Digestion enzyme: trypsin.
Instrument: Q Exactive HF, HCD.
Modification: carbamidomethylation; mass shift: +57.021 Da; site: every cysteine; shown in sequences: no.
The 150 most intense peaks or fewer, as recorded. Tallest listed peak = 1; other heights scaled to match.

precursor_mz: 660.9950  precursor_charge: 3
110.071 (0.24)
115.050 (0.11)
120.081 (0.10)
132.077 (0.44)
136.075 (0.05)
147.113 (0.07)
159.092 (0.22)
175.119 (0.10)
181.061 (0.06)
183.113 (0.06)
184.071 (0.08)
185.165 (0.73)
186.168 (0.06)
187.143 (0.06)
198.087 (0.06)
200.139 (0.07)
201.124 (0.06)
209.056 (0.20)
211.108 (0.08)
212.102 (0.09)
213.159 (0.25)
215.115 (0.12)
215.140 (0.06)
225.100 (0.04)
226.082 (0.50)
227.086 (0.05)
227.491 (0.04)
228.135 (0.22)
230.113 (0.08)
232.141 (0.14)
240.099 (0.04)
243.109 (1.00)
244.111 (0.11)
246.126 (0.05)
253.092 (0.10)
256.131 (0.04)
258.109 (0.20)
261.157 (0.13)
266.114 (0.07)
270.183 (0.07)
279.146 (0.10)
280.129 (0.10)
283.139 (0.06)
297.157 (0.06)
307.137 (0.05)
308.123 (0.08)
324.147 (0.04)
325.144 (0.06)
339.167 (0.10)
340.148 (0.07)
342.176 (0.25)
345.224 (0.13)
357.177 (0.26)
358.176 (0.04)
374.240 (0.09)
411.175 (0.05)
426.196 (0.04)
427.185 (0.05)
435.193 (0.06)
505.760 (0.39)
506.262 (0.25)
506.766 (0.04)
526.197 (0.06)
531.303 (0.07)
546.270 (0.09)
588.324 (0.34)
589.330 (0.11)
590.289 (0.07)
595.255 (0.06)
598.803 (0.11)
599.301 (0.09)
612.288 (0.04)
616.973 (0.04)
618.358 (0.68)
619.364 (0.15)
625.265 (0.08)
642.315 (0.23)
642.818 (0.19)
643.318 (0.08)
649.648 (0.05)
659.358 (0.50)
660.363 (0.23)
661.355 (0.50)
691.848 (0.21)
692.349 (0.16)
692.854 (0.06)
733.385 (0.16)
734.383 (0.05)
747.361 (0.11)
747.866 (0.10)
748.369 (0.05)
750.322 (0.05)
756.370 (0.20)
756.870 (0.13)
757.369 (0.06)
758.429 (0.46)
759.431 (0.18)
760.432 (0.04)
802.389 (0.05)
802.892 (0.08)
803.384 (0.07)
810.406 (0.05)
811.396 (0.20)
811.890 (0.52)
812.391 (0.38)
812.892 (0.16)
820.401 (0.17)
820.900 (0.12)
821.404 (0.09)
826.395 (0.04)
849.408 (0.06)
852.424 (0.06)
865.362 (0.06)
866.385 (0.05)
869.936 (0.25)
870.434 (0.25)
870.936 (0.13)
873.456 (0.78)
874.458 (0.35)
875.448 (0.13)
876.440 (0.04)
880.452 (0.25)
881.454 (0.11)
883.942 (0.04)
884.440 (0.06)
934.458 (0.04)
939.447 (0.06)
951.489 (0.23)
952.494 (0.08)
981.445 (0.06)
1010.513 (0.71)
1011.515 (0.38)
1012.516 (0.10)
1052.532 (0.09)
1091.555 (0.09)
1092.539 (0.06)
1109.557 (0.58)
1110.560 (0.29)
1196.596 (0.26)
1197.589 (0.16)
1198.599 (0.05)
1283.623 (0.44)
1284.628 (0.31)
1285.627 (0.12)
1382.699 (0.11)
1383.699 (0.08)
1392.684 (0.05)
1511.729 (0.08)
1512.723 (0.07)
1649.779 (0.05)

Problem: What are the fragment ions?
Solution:
y1: 175.119
y2: 232.141
y3: 345.224
y4: 531.303
y5: 588.324
y6: 659.358
y7: 758.429
y8: 873.456
y9: 1010.513
y9²⁺: 505.760
y10: 1196.596
y10²⁺: 598.803
y11: 1283.623
y11²⁺: 642.315
y12: 1382.699
y12²⁺: 691.848
y13: 1511.729
y13²⁺: 756.370
y14²⁺: 820.401
y15²⁺: 869.936
b2: 243.109
b3: 342.176
y10-NH3²⁺: 590.289
y13-H2O²⁺: 747.361
y14-H2O²⁺: 811.396
y14-NH3²⁺: 811.890
b2-H2O: 225.100
b2-NH3: 226.082
a2: 215.115
int(QV-CO): 200.139
int(QV): 228.135
int(QE-CO): 230.113
int(QE-H2O): 240.099
int(HD): 253.092
int(QE): 258.109
int(WH): 324.147
int(VQE-H2O): 339.167
int(VQE): 357.177
int(SWH): 411.175
immonium H: 110.071
immonium W: 159.092
b2-NH3+i: 227.086
b2+i: 244.111
int(VQE)+i: 358.176
y9²⁺+i: 506.262
y9²⁺+2i: 506.766
y10²⁺+i: 599.301
y11²⁺+i: 642.818
y11²⁺+2i: 643.318
y6+i: 660.363
y12²⁺+i: 692.349
y12²⁺+2i: 692.854
y13-H2O²⁺+i: 747.866
y13-H2O²⁺+2i: 748.369
y13²⁺+i: 756.870
y13²⁺+2i: 757.369
y7+i: 759.431
y7+2i: 760.432
y14-NH3²⁺+i: 812.391
y14-NH3²⁺+2i: 812.892
y14²⁺+i: 820.900
y14²⁺+2i: 821.404
y15²⁺+i: 870.434
y15²⁺+2i: 870.936
y8+i: 874.458
y9+i: 1011.515
y9+2i: 1012.516
y11+i: 1284.628
y11+2i: 1285.627
y12+i: 1383.699
y13+i: 1512.723

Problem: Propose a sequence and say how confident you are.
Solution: NQVQEVSWHDVAGWLGR
Chance of being right: 99%
Apparently also in the isolation window: VLGTAFDPFLGGK, charge 2, m/z 661.36; its peaks: y1 147.113, b2 213.159, y3 261.157, b3 270.183, y4 374.240, b6 589.330, y6 618.358, y7 733.385, y8 880.452, y9 951.489, y10 1052.532, y11 1109.557